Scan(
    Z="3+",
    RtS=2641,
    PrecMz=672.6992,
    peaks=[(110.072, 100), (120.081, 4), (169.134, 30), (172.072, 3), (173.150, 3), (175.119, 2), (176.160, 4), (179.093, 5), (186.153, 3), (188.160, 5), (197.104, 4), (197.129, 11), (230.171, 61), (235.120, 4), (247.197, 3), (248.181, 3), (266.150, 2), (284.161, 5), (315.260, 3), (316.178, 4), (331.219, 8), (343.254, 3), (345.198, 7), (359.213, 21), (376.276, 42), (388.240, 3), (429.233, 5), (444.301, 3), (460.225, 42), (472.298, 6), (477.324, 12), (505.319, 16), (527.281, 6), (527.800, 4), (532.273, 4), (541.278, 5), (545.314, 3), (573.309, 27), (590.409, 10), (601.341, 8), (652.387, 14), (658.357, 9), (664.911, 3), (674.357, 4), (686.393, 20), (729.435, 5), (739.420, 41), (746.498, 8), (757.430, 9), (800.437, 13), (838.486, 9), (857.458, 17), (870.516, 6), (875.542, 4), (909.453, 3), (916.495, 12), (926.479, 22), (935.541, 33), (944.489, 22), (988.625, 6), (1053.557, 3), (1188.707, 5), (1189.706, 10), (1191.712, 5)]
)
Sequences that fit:
1. [TMT6plex]-DDILNGSHPVSFEK[TMT6plex] (confidence 99%)
Modifications: a TMT 6/10/11-plex tag on the N-terminus and a TMT 6/10/11-plex tag on K14 | Chemical formula: C84[13C]8H144N20[15N]2O28 | Calculated mass: 2015.0730 Da | Mass error: +1.4 ppm | Share of listed intensity explained: 74% | Bond coverage: 13 of 13 | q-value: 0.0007 | Protein match: Talin-2 (Tln2, Q71LX4) | Protein positions: 223-236 | Neutral mass: 2015.076 Da
Interpreted peaks:
- 376.276: y1
- 505.319: y2
- 652.387: y3
- 739.420: y4
- 838.486: y5
- 935.541: y6
- 345.198: b1
- 460.225: b2
- 573.309: b3
- 686.393: b4
- 800.437: b5
- 857.458: b6
- 944.489: b7
- 541.278: b8(2+)
- 527.800: y7-H2O(2+)
- 926.479: b7-H2O
- 532.273: b8-H2O(2+)
- 545.314: a3
- 916.495: a7
- 169.134: int(PV-CO)
- 172.072: int(NG)
- 197.129: int(PV)
- 235.120: int(HP)
- 266.150: int(PVS-H2O)
- 284.161: int(PVS)
- 110.072: Imm-H
- 120.081: Imm-F
- 230.171: tag ion

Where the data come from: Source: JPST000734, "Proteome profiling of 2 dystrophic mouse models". Biological source: Mus musculus. Recorded for this sample: strain: C57BL/6 background; material: tibialis anterior muscle; health: mixed: healthy and Duchenne muscular dystrophy models; time: 16 weeks of age; multiplexed genotypes: wild type, mdx, mdx52 (3 mice each); fraction: IEF fraction 47. Proteins were cut into peptides with trypsin. Note that the data were acquired on Q Exactive with HCD fragmentation.